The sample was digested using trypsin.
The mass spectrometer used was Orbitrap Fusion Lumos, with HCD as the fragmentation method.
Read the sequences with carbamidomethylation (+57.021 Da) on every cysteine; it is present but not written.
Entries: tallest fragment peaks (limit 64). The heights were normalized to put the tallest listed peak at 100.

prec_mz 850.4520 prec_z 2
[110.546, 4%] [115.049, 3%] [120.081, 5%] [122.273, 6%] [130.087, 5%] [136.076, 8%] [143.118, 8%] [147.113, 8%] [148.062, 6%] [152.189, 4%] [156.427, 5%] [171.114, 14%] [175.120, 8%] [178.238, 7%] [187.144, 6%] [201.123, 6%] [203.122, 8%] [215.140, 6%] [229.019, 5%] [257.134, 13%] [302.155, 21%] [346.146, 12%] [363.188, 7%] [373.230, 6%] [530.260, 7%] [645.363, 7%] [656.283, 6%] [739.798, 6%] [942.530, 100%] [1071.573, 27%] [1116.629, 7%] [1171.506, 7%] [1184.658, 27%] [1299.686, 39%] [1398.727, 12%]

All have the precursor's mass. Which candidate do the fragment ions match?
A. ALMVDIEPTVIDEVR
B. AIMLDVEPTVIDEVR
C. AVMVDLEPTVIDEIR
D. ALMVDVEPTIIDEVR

The answer is AVMVDLEPTVIDEIR, option C. In terms of matched b and y ions, the counts are 2 for A, 1 for B, 8 for C and 4 for D.

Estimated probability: 0.99
Peak annotations:
942.530 → y8
1299.686 → y11
1184.658 → y10
1071.573 → y9
302.155 → b3
171.114 → b2
346.146 → MVD internal
175.120 → y1
143.118 → a2
645.363 → y5
201.123 → TV internal